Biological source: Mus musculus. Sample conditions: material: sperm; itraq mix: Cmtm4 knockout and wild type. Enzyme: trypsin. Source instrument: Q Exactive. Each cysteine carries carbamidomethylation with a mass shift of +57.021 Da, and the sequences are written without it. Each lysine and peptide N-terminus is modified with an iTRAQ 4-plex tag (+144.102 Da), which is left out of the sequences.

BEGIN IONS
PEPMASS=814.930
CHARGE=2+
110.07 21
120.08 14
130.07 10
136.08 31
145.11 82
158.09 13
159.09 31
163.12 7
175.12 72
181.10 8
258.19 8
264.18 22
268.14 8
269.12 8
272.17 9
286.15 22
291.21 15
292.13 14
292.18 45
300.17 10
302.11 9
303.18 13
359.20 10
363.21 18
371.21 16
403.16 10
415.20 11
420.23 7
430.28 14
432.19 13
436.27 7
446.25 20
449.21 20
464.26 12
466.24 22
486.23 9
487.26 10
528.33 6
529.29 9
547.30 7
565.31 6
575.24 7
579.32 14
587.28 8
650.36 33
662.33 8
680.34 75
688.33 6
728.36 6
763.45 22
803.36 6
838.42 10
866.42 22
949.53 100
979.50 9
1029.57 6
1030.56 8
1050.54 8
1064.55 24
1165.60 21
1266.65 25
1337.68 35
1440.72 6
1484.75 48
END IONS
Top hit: FATTDWIAIYQR
ID confidence: 99%
Explained intensity: 79%
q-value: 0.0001
Neutral mass: 1627.845 Da
Termini: one end was not made by the enzyme
Explained peaks:
ion	m/z
immonium F	120.08
immonium Y	136.08
cleaved tag	145.11
y(1)-NH3	158.09
immonium W	159.09
y(1)	175.12
a(1)	264.18
int WI-CO	272.17
y(2)-NH3	286.15
int YQ	292.13
b(1)	292.18
int WI	300.17
int DW	302.11
y(2)	303.18
b(2)	363.21
int WIA	371.21
int TDW	403.16
int DWI	415.20
a(3)	436.27
b(3)-H2O	446.25
y(3)-NH3	449.21
b(3)	464.26
y(3)	466.24
int DWIA	486.23
b(4)-H2O	547.30
b(4)	565.31
y(4)	579.32
y(5)	650.36
b(5)-H2O	662.33
b(5)	680.34
y(6)	763.45
a(6)	838.42
b(6)	866.42
y(7)	949.53
b(7)	979.50
b(8)	1050.54
y(8)	1064.55
y(9)	1165.60
y(10)	1266.65
y(11)	1337.68